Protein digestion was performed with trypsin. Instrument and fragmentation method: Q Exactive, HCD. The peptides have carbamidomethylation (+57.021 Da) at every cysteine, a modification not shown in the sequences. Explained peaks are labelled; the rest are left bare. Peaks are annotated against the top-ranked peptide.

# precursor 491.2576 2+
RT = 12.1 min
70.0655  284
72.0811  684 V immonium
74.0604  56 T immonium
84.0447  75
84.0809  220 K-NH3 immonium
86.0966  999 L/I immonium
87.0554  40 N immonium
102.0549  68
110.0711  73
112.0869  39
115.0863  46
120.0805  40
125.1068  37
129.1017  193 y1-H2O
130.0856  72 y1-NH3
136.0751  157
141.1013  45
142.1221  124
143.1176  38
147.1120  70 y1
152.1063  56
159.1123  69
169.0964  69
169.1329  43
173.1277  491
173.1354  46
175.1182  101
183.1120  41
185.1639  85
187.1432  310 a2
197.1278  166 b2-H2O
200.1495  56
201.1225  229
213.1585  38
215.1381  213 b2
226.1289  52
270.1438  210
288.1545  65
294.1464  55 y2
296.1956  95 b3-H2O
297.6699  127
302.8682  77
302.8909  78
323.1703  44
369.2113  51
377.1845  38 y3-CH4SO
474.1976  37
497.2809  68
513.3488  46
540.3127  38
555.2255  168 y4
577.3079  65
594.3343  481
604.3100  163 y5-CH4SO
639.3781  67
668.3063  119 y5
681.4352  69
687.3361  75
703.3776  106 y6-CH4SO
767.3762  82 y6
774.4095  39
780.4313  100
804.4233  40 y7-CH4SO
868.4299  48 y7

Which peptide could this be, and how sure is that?
#1 LTVLNM[+15.9949]M[+15.9949]K (0.99)

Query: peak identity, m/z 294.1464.
Assignment for m/z 294.1464: y2, i.e. the last 2 residues (MK), charge 1+.